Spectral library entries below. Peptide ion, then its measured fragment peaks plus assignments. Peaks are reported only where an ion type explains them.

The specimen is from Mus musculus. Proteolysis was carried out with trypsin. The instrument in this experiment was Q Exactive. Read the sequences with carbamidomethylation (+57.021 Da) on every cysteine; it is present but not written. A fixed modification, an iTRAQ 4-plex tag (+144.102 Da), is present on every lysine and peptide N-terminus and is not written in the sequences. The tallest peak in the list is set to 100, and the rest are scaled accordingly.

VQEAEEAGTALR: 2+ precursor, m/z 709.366
145.108 [56.2] "tag ion"
158.092 [19.3] "y1-NH3"
175.119 [100.0] "y1"
216.182 [13.2] "a1"
244.177 [12.6] "b1"
372.237 [9.3] "b2"
501.280 [16.0] "b3"
517.310 [78.5] "y5"
572.316 [9.2] "b4"
588.347 [19.2] "y6"
701.358 [9.7] "b5"
717.390 [13.9] "y7"
830.402 [7.5] "b6"
846.431 [11.2] "y8"
917.468 [24.6] "y9"
1046.510 [21.2] "y10"
1156.555 [7.8] "y11-H2O"
1157.547 [12.7] "y11-NH3"
1174.571 [31.7] "y11"
Probability: 90%

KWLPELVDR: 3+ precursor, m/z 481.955
145.108 [6.1] "tag ion"
158.092 [6.1] "y1-NH3"
159.092 [39.3] "immonium W"
175.119 [49.2] "y1"
199.108 [10.6] "int. PE-CO"
209.156 [22.5] "b1^2+"
227.102 [25.4] "int. PE"
273.119 [9.2] "y2-NH3"
290.146 [4.5] "y2"
302.196 [34.2] "b2^2+"
340.186 [20.0] "int. LPE"
358.738 [16.5] "b3^2+"
364.700 [7.9] "y6^2+"
372.187 [3.0] "y3-NH3"
389.214 [9.8] "y3"
417.305 [13.7] "b1"
439.254 [4.5] "int. PELV"
471.786 [5.9] "b5^2+"
502.298 [32.5] "y4"
554.281 [3.9] "int. PELVD"
575.391 [6.3] "a2"
603.386 [7.5] "b2"
613.329 [7.6] "y5-H2O"
631.341 [22.4] "y5"
688.476 [3.3] "a3"
711.367 [5.6] "y6-NH3"
716.469 [4.7] "b3"
728.393 [100.0] "y6"
841.477 [4.9] "y7"
1027.558 [3.9] "y8"
Probability: 99%

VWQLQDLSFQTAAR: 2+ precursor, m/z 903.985
120.081 [17.8] "immonium F"
145.108 [86.2] "tag ion"
158.092 [14.8] "y1-NH3"
159.092 [27.1] "immonium W"
175.119 [63.1] "y1"
216.182 [42.9] "a1"
229.129 [13.2] "y2-NH3"
244.093 [7.1] "int. QD"
244.177 [76.7] "b1"
246.156 [11.7] "y2"
276.134 [13.8] "int. FQ"
315.145 [18.2] "int. WQ"
317.193 [11.3] "y3"
357.176 [13.1] "int. LQD"
401.215 [6.5] "y4-NH3"
418.241 [15.5] "y4"
430.256 [22.3] "b2"
530.321 [18.9] "a3"
546.300 [9.8] "y5"
558.316 [70.8] "b3"
671.400 [15.0] "b4"
693.369 [14.1] "y6"
780.400 [27.8] "y7"
875.475 [6.9] "y8-H2O"
893.484 [100.0] "y8"
914.486 [17.4] "b6"
991.486 [6.5] "y9-NH3"
1008.511 [35.9] "y9"
1118.559 [6.8] "y10-H2O"
1119.547 [13.9] "y10-NH3"
1136.570 [45.4] "y10"
1249.654 [43.5] "y11"
1360.691 [17.0] "y12-NH3"
1377.711 [16.1] "y12"
1378.724 [22.4] "y12 M+1"
1563.791 [32.8] "y13"
Probability: 99%

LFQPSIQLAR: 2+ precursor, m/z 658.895
120.081 [6.0] "immonium F"
145.109 [38.0] "tag ion"
158.092 [6.1] "y1-NH3"
175.119 [31.9] "y1"
185.092 [5.1] "int. PS"
229.129 [4.7] "y2-NH3"
230.198 [14.5] "a1"
242.150 [7.2] "int. IQ"
246.156 [5.3] "y2"
258.193 [25.0] "b1"
276.134 [4.1] "int. FQ"
280.165 [5.2] "int. PSI-H2O"
298.176 [4.7] "int. PSI"
313.186 [2.7] "int. QLA"
329.182 [3.1] "int. SIQ"
342.213 [3.1] "y3-NH3"
359.240 [4.2] "y3"
377.267 [3.3] "a2"
405.262 [10.3] "b2"
426.235 [15.9] "int. QPSI"
470.272 [3.4] "y4-NH3"
487.299 [7.2] "y4"
505.326 [9.4] "a3"
533.321 [22.4] "b3"
539.317 [6.8] "int. PSIQL"
600.382 [3.8] "y5"
687.416 [8.6] "y6"
699.396 [3.3] "b5-H2O"
717.405 [4.1] "b5"
766.458 [3.8] "y7-H2O"
767.441 [9.2] "y7-NH3"
784.468 [100.0] "y7"
894.516 [4.4] "y8-H2O"
895.502 [11.6] "y8-NH3"
912.526 [21.7] "y8"
1042.568 [4.0] "y9-NH3"
1059.594 [53.0] "y9"
Probability: 99%

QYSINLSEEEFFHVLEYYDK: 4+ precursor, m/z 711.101
102.055 [16.8] "immonium E"
110.071 [39.8] "immonium H"
120.081 [62.0] "immonium F"
136.076 [87.6] "immonium Y"
145.108 [19.4] "tag ion"
201.123 [9.3] "int. SI"
217.082 [21.2] "int. SE"
228.134 [9.6] "int. IN"
277.118 [11.1] "int. EF"
291.215 [100.0] "y1"
406.242 [18.5] "y2"
505.254 [16.7] "b3-H2O"
523.264 [20.9] "b3"
569.305 [20.6] "y3"
618.341 [12.6] "b4-H2O"
636.345 [15.1] "b4"
732.367 [14.0] "y4"
750.390 [40.3] "b5"
974.495 [19.6] "y6"
1073.566 [8.7] "y7"
Probability: 99%

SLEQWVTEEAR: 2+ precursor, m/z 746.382
145.109 [60.4] "tag ion"
158.092 [22.5] "y1-NH3"
159.092 [20.9] "immonium W"
173.128 [9.2] "int. VT-CO"
175.119 [100.0] "y1"
201.123 [10.7] "int. VT"
204.146 [14.6] "a1"
229.130 [8.3] "y2-NH3"
232.141 [49.3] "b1"
246.156 [46.5] "y2"
345.224 [19.4] "b2"
360.140 [8.0] "int. TEE"
375.199 [16.6] "y3"
474.266 [28.6] "b3"
574.332 [9.9] "a4"
602.327 [35.6] "b4"
605.284 [18.9] "y5"
704.354 [24.4] "y6"
788.408 [11.9] "b5"
890.437 [26.6] "y7"
1001.467 [14.8] "y8-NH3"
1018.495 [24.9] "y8"
1147.537 [15.9] "y9"
1148.537 [16.1] "y9 M+1"
1260.622 [16.8] "y10"
Probability: 99%